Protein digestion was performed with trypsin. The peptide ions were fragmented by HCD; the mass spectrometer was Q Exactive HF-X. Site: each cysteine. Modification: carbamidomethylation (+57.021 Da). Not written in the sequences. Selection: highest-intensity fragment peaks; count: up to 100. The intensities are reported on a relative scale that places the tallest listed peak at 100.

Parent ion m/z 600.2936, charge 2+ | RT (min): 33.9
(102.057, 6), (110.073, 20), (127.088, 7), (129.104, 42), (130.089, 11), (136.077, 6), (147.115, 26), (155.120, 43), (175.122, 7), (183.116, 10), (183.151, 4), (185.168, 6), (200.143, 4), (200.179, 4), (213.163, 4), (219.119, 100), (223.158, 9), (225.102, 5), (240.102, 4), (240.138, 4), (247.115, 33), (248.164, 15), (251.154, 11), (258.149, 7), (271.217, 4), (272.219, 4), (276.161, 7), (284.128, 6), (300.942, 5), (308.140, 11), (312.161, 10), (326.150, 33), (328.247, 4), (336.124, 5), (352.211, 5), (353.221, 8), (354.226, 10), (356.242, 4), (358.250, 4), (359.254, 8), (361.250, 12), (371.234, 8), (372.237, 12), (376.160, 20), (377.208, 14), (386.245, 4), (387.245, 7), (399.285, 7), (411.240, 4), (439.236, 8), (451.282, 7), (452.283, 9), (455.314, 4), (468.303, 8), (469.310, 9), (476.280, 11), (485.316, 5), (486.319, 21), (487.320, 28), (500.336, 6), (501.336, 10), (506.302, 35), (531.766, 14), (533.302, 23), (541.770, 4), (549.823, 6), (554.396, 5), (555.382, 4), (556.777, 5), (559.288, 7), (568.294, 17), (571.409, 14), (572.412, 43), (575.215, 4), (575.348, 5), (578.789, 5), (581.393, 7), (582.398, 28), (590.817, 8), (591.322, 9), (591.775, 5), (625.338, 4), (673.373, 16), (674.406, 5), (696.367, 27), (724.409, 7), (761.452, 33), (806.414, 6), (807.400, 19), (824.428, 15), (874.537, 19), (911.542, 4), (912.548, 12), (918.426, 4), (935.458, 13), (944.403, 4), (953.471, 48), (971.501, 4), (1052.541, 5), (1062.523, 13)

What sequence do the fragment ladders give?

The precursor m/z of 600.2936 at charge 2+ translates to a neutral mass of 1198.573 Da.

From a start of water plus a proton (19.018), the y ions read from the C-terminal end:
y1 147.115: +128.097 = K
y2 248.164: +101.049 = T
y3 361.250: +113.086 = L/I
y4 476.280: +115.030 = D
y5 533.302: +57.022 = G
y6 696.367: +163.065 = Y
y7 824.428: +128.061 = Q
y8 953.471: +129.043 = E
y9 1052.541: +99.070 = V
From the last y ion up to MH+: 147.04 = M(+15.99)

b ions in order from the N-terminus, measured from a proton (1.007):
b2 247.115: +246.108 = tentatively M(+15.99) + V, order unknown
b3 376.160: +129.045 = E

Match: M(ox)VEQYGDLTK, calculated mass 1198.554 Da. Caveat: nothing in these steps tells L from I.

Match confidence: secure
What each peak is: immonium E = 102.057 | y1-H2O = 129.104 | y1-NH3 = 130.089 | immonium Y = 136.077 | y1 = 147.115 | b2-CH4SO = 183.116 | a2 = 219.119 | b2 = 247.115 | y2 = 248.164 | y5-H2O(2+) = 258.149 | b3-CH4SO = 312.161 | int YGD = 336.124 | y3 = 361.250 | b3 = 376.160 | y4 = 476.280 | y5 = 533.302 | p-CH4SO(2+) = 568.294 | p-NH3(2+) = 591.775 | y6 = 696.367 | y7-H2O = 806.414 | y7-NH3 = 807.400 | y7 = 824.428 | y8-H2O = 935.458 | y8 = 953.471 | y9 = 1052.541
Probable co-eluting peptide: TSHISVVVTEK, charge 2, m/z 600.35; its peaks: y2 = 276.161 | b3 = 326.150 | y3 = 377.208 | b4 = 439.236 | y5 = 575.348 | b6 = 625.338 | b7 = 724.409 | y7 = 761.452 | y8 = 874.537